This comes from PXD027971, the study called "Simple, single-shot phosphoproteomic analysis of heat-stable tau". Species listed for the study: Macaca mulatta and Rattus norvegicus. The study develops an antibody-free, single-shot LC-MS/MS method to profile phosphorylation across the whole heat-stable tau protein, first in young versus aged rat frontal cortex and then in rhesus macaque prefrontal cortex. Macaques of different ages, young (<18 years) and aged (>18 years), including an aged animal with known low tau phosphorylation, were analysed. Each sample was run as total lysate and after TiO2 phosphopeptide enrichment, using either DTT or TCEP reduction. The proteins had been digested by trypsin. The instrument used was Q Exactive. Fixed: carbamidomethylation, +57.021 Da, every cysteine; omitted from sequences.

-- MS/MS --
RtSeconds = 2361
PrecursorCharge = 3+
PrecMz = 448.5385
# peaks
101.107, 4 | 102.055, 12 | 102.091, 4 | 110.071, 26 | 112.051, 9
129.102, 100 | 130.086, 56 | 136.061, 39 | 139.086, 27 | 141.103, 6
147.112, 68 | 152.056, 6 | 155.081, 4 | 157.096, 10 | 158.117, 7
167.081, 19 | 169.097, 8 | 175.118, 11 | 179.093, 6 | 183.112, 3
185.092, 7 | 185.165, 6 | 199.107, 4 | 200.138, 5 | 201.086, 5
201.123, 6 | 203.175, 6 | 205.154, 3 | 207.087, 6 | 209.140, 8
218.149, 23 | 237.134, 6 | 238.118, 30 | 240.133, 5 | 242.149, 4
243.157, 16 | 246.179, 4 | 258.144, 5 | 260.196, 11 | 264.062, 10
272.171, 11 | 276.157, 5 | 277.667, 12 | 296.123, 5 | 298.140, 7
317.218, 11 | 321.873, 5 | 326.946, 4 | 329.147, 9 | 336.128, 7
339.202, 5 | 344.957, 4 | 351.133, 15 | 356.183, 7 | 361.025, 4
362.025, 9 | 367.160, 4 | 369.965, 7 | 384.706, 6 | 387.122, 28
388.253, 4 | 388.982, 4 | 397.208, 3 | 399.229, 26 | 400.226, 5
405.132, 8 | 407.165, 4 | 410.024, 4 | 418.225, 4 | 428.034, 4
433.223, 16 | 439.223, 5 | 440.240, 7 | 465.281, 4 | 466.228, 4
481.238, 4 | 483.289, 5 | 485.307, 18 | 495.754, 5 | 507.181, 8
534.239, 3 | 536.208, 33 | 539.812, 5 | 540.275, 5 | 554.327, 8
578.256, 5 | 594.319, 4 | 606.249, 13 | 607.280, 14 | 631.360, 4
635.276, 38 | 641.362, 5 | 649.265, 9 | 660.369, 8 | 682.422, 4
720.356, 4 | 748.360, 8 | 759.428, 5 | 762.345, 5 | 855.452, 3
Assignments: 147.112 is y1 +K; 218.149 is y2 +A; 317.218 is y3 +V; 388.253 is y4 +A; 485.307 is y5 +P; 243.157 is y5++; 440.240 is y8++ +VKS(ph); 540.275 is y10++ +AE; 129.102 is y1-H2O; 130.086 is y1-NH3; 200.138 is y2-H2O; 201.123 is y2-NH3; 554.327 is y6-H3PO4; 635.276 is y6-NH3; 277.667 is y6-H3PO4++; 682.422 is y7-H3PO4; 495.754 is y9-H2O++; 539.812 is y11-H3PO4++; 167.081 is b2-H3PO4; 238.118 is b3-H3PO4; 367.160 is b4-H3PO4; 466.228 is b5-H3PO4; 594.319 is b6-H3PO4; 242.149 is internal AVA; 298.140 is internal PAE; 339.202 is internal PAVA; 397.208 is internal PAEV; 101.107 is imm K; 102.055 is imm E
Interpretation: S(ph)PAEVKS(ph)PAVAK
Probability: 0.99
Competing matches: none
PTMs: phosphorylation on S1 and phosphorylation on S7
Theoretical neutral mass: 1342.5935 Da
Precursor mass error: +0.1 ppm
Bond coverage: 7 of 11
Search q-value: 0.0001
Source protein: Neurofilament, heavy polypeptide (Nefh, A6IKJ3)
Protein positions: 397-408
Organism: Rattus norvegicus
Measured neutral mass: 1342.594 Da
Stretches of unproven order: S1-P2, A3-E4, V5-S7